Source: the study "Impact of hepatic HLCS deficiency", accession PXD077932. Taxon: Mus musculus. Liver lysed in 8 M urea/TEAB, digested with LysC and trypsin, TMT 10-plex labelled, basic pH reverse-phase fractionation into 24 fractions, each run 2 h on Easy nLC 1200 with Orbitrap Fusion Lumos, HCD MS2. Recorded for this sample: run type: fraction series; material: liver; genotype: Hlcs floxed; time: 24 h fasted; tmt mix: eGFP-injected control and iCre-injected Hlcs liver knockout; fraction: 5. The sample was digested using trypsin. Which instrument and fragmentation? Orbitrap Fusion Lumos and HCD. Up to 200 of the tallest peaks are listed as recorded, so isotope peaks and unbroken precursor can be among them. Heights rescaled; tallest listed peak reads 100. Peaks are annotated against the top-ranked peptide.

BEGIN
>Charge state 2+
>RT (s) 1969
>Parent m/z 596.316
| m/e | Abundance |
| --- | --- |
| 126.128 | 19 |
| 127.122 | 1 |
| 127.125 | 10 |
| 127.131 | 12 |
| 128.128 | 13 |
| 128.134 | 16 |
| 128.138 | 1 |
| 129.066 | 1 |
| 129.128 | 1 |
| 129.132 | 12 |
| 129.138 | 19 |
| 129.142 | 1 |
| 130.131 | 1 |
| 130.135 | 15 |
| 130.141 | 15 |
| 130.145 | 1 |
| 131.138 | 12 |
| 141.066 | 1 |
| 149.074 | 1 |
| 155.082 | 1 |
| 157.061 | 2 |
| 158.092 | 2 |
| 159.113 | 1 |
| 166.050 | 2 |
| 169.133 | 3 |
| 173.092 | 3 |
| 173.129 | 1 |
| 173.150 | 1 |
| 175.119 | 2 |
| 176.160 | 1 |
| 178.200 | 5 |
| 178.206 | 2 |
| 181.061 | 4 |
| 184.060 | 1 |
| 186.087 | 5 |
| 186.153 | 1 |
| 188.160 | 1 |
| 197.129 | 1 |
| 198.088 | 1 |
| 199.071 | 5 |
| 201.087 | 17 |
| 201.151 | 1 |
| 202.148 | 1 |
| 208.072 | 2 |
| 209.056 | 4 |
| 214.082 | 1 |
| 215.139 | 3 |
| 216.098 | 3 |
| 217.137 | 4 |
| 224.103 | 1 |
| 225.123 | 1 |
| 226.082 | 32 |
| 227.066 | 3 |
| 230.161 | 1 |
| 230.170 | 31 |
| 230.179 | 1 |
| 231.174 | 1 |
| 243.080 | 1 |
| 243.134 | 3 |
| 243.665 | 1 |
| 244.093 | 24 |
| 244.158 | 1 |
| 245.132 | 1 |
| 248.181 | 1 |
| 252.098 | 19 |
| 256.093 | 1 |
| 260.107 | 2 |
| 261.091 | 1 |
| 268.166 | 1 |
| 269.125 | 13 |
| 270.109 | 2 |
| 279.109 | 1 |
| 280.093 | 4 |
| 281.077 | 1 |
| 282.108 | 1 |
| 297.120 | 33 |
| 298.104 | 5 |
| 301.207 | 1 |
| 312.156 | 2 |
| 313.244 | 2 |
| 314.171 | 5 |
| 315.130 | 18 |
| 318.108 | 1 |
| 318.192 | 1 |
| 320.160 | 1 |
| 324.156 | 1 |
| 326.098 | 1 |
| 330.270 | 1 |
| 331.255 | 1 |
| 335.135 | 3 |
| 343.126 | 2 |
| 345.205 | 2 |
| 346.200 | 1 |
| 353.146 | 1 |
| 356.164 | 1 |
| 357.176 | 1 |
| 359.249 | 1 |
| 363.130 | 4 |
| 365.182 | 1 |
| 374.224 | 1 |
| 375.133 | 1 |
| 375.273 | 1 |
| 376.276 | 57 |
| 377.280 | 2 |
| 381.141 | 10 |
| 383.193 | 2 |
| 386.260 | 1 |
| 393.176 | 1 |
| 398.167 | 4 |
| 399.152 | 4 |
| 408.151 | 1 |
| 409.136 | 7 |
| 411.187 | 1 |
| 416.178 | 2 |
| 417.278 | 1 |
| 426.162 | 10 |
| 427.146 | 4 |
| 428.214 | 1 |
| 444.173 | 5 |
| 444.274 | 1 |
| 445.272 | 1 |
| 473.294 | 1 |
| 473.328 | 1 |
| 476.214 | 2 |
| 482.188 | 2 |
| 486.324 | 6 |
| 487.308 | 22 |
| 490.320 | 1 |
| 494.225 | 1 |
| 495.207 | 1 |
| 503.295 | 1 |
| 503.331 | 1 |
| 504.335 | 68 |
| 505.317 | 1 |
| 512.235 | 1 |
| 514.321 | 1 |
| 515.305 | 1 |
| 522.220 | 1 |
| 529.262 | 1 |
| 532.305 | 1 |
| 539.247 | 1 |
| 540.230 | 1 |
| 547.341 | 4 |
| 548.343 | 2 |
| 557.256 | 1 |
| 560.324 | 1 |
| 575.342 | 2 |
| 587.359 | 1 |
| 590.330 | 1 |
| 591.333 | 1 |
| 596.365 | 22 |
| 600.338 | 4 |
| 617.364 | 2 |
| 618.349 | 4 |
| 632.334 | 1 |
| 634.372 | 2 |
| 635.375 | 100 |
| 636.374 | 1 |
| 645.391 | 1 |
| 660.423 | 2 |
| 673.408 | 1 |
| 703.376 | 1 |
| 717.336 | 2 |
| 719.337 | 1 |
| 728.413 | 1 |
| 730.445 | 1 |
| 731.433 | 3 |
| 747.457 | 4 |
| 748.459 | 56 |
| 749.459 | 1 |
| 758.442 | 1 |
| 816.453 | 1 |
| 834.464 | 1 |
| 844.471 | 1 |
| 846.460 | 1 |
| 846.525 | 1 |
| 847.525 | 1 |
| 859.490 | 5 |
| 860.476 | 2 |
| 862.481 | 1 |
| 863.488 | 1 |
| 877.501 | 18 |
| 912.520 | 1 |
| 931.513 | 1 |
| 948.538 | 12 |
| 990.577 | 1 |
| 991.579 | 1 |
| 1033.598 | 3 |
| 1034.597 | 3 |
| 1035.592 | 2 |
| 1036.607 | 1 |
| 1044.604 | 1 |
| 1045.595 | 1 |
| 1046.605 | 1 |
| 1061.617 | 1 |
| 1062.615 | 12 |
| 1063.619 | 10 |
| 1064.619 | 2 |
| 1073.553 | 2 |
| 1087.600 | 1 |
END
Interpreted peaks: 126.128 reporter; 127.122 reporter; 127.125 reporter; 127.131 reporter; 128.128 reporter; 128.134 reporter; 128.138 reporter; 129.128 reporter; 129.132 reporter; 129.138 reporter; 129.142 reporter; 130.131 reporter; 130.135 reporter; 130.141 reporter; 130.145 reporter; 131.138 reporter; 158.092 internal NA-CO; 173.092 internal AE-CO; 186.087 internal NA; 201.087 internal AE; 215.139 internal EL-CO; 216.098 a2; 217.137 internal LM-CO; 225.123 internal EL-H2O; 226.082 b2-H2O; 227.066 b2-NH3; 230.170 cleaved tag; 231.174 cleaved tag M+1; 243.134 internal EL; 244.093 b2; 245.132 internal LM; 260.107 internal MQ; 297.120 b3-H2O; 298.104 b3-NH3; 314.171 internal AEL; 315.130 b3; 359.249 y1-NH3; 376.276 y1; 377.280 y1 M+1; 416.178 a4; 426.162 b4-H2O; 427.146 b4-NH3; 428.214 internal NAEL; 444.173 b4; 486.324 y2-H2O; 487.308 y2-NH3; 504.335 y2; 529.262 a5; 539.247 b5-H2O; 540.230 b5-NH3; 557.256 b5; 617.364 y3-H2O; 618.349 y3-NH3; 635.375 y3; 636.374 y3 M+1; 730.445 y4-H2O; 731.433 y4-NH3; 748.459 y4; 749.459 y4 M+1; 859.490 y5-H2O; 860.476 y5-NH3; 877.501 y5; 931.513 y6-NH3; 948.538 y6
Leading candidate: ENAELMQK(+229.16) [99%]
PTMs: a TMT 6/10/11-plex tag on K8 | Elemental formula: C47[13C]4H87N12[15N]O17S | Share of listed intensity explained: 72% | Bond coverage: 6 of 7 | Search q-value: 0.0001 | Species: Mus musculus | Precursor neutral mass: 1190.617 Da